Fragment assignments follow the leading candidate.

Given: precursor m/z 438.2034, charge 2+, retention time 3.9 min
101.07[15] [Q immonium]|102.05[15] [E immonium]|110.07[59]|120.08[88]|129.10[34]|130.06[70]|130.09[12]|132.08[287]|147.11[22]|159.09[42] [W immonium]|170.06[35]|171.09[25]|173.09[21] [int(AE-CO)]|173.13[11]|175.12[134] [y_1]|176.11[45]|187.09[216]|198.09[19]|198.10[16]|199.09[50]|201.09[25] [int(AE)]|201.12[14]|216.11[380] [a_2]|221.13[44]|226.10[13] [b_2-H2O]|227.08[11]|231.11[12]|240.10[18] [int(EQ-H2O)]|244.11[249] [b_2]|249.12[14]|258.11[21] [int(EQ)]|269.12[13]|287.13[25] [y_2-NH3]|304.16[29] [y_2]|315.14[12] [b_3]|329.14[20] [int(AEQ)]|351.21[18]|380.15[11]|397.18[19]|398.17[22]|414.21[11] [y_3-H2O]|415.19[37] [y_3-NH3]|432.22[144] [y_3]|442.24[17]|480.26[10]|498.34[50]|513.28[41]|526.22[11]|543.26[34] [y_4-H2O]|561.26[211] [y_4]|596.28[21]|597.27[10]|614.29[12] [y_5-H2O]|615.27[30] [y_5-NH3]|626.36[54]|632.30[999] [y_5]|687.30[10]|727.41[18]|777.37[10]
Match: GWAEQER (99%)
Mods: none | Elemental formula: C37H54N12O13 | Monoisotopic mass: 874.3933 Da | Precursor error: -1.2 ppm | Explained intensity: 64% | Order not shown by the fragments: G1-W2

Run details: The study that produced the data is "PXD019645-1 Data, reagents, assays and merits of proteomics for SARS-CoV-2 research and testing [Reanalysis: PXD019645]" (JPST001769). Proteins were digested with trypsin. Tandem mass spectra were obtained on Orbitrap Fusion Lumos.